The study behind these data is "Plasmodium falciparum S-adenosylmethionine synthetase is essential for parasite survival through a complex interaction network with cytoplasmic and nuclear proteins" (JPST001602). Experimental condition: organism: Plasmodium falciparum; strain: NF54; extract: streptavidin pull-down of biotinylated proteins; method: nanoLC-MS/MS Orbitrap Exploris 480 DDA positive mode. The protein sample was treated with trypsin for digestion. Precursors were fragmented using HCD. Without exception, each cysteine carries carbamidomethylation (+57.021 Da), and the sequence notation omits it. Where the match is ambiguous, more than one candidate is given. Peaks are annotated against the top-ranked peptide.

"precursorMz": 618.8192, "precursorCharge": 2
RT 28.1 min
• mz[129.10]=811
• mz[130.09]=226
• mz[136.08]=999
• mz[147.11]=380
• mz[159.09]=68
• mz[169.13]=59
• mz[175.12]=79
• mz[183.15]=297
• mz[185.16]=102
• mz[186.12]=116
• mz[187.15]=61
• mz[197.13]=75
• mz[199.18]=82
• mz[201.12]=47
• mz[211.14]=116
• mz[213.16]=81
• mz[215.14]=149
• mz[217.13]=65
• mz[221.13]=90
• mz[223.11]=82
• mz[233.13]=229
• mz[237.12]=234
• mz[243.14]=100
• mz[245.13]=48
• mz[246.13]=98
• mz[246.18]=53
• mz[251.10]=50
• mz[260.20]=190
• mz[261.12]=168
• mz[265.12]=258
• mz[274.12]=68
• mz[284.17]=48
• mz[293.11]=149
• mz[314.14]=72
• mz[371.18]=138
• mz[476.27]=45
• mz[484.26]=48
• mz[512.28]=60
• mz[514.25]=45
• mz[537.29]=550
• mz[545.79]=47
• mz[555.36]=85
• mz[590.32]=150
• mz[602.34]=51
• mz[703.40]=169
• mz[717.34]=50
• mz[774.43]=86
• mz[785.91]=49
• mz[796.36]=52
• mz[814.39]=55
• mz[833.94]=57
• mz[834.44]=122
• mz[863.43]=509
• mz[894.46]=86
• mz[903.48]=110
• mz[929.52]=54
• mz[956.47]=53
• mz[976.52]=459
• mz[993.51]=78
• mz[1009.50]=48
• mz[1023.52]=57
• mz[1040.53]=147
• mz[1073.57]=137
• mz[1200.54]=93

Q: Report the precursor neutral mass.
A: 1235.624 Da, the result of (m/z minus 1.00728) times 2.

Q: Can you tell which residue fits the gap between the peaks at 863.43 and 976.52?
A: A residue mass of 113.08, that of leucine or isoleucine (L/I), matches the observed gap of 113.09.

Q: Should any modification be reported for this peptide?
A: Nope.

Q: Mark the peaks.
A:
  147.11 y1+ +K
  260.20 y2+ +I
  476.27 y4+ +SE
  590.32 y5+ +N
  703.40 y6+ +I
  863.43 y7+ +C
  976.52 y8+ +L
  1073.57 y9+ +P
  537.29 y9++
  261.12 b2+ +YP
  129.10 y1-H2O+
  130.09 y1-NH3+
  233.13 a2+
  183.15 internal PL-CO
  211.14 internal PL
  215.14 internal EI-CO
  243.14 internal EI
  246.13 internal LC-CO
  274.12 internal LC
  371.18 internal PLC
  484.26 internal PLCI
  136.08 Y immonium

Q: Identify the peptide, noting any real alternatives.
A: YPLCINSEIK
Chance of being right: 99%

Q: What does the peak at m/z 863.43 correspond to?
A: mz=863.43; ion=y7+; description=the last 7 residues (CINSEIK), charge 1+